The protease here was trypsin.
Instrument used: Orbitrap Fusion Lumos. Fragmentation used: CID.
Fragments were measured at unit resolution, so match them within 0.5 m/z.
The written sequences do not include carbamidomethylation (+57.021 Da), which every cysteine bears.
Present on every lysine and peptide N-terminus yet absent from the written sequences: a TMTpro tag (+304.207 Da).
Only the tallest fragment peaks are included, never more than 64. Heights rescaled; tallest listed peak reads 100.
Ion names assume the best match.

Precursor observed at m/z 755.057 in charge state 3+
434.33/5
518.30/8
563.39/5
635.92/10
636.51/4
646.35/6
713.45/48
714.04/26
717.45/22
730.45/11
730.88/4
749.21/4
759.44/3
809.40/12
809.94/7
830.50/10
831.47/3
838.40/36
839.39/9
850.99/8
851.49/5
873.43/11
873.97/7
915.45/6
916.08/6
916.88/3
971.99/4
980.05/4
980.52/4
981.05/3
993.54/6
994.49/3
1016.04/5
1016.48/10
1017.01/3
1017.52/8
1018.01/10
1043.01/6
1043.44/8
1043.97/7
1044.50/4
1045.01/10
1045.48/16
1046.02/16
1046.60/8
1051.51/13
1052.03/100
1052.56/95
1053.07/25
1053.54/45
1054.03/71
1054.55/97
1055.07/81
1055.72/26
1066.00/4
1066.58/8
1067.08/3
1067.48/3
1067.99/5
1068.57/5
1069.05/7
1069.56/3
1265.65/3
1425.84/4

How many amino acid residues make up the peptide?
Length: 13 residues.

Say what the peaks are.
518.30 → y4
646.35 → y5
759.44 → y6
830.50 → y7
993.54 → y8
1425.84 → y9
713.45 → y9++
850.99 → y11++
915.45 → y12++
434.33 → b1
563.39 → b2
838.40 → b4
635.92 → b5++
717.45 → b6++
809.40 → b8++
873.43 → b9++
1045.48 → b12++
749.21 → p-H2O+++
831.47 → y7 13C
839.39 → b4 13C
994.49 → y8 13C

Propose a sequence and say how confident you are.
EECDKYALQSQQR
P(correct): 0.99

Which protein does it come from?
3-ketoacyl-CoA thiolase, mitochondrial (ACAA2, P42765), residues 177 to 189.

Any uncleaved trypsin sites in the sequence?
Yes; the enzyme missed 1, after K5.